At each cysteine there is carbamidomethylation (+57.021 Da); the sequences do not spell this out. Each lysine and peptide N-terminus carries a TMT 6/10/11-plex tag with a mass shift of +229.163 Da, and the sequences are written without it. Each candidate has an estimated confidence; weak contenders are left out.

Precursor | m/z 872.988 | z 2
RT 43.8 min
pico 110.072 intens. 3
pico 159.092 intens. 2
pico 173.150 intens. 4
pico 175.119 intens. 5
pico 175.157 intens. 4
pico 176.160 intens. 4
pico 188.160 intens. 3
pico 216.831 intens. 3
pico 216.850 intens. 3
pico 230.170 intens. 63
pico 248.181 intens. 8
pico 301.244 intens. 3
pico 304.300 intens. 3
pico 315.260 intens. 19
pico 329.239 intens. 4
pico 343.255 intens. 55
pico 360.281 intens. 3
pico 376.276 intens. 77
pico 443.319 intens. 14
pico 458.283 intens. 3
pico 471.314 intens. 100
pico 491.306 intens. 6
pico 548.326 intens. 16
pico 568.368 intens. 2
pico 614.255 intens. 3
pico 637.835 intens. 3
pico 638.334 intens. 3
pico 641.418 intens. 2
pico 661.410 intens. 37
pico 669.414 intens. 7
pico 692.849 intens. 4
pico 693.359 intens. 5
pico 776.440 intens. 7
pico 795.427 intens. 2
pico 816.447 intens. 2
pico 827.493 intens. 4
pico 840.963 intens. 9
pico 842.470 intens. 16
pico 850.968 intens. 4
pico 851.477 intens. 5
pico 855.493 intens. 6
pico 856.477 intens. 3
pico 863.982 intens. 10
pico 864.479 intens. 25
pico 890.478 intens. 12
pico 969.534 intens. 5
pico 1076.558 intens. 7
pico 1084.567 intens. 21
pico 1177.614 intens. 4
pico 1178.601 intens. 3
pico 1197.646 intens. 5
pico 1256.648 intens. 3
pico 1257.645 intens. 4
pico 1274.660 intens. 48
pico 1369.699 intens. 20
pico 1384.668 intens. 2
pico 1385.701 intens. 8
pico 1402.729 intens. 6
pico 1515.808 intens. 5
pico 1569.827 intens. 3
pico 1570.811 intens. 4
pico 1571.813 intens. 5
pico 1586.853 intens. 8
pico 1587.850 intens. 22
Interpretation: LQPTWNDLGDK
Posterior probability: 99%
Also possible: none
Formula: C73[13C]8H127N17[15N]2O23
Calculated mass: 1743.9561 Da
Share of listed intensity explained: 81%
Bonds covered: 10 of 10
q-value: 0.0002
Order not shown by the fragments: none
Peak labels: imm W 159.09 | whole tag 230.17 | a1 315.26 | b1 343.26 | y1 376.28 | a2 443.32 | b2 471.31 | y2 491.31 | y3 548.33 | b3 568.37 | internal-PTWND 614.26 | y9^2 637.84 | y9^2 13C 638.33 | a4 641.42 | y4 661.41 | b4 669.41 | y10-18^2 692.85 | y10-17^2 693.36 | y5 776.44 | b5 855.49 | p-18^2 863.98 | p-17^2 864.48 | y6 890.48 | b6 969.53 | y7 1076.56 | b7 1084.57 | y8 1177.61 | b8 1197.65 | y9-18 1256.65 | y9-17 1257.65 | y9 1274.66 | b10 1369.70 | y10-17 1385.70 | y10 1402.73

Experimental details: The sample under study is from Rattus norvegicus. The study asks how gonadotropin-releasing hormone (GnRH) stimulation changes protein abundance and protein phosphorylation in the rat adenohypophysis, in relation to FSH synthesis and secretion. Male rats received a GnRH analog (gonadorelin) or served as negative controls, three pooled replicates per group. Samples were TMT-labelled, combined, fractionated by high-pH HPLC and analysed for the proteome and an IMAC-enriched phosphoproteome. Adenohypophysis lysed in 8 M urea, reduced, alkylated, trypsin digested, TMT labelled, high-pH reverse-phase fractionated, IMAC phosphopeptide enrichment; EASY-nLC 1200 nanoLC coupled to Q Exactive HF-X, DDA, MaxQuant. Sample details: material: adenohypophysis; multiplexed conditions: negative control and GnRH (gonadorelin) treated. The protease here was trypsin. Method used for fragmentation: HCD.